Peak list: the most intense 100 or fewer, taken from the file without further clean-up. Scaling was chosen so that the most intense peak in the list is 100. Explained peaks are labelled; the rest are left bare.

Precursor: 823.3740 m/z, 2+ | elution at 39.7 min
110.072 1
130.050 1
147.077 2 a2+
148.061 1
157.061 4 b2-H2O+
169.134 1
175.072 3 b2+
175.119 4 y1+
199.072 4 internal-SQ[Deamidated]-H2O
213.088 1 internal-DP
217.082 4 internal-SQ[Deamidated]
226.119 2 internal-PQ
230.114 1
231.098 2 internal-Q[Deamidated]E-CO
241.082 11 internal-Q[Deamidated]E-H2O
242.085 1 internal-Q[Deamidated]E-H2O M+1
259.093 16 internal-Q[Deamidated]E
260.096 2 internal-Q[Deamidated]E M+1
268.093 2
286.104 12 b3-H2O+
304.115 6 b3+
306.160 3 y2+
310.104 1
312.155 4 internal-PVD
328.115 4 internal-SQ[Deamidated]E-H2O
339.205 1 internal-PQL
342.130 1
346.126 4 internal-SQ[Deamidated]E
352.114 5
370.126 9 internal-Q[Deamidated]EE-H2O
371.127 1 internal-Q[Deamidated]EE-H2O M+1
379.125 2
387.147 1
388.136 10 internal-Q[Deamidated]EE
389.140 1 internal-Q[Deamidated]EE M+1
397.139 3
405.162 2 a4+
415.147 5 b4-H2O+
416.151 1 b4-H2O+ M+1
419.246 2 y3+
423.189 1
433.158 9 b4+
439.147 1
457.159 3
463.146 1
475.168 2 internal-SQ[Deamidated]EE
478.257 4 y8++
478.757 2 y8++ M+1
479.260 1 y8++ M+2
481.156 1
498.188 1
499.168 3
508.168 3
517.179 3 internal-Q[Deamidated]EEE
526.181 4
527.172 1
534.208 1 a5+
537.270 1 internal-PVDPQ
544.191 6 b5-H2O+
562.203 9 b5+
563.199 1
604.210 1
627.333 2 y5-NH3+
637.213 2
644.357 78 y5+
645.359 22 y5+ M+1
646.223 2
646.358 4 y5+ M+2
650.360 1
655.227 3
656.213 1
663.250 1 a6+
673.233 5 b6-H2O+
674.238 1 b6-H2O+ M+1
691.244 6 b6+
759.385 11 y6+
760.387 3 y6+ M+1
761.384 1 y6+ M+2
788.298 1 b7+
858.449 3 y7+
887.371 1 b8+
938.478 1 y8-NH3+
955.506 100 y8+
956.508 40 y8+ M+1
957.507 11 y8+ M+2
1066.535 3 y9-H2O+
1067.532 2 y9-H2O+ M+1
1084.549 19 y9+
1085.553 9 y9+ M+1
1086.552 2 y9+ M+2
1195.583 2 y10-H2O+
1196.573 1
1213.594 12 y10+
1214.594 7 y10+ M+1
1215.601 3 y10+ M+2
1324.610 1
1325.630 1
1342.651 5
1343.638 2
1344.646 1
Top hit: SSQ[Deamidated]EEEPVDPQLMR
Conf.: high
Modified residues: deamidation on Q3
Calculated monoisotopic mass: 1644.7301 Da
Share of listed intensity explained: 90%
From protein: Pre-B-cell leukemia transcription factor 2 (PBX2, P40425)
Taxon: Homo sapiens
Neutral mass: 1644.733 Da
Residues the ladder does not order: P10-Q11

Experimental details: Sample organism: Homo sapiens. Protease: trypsin. Fragmentation was done with HCD.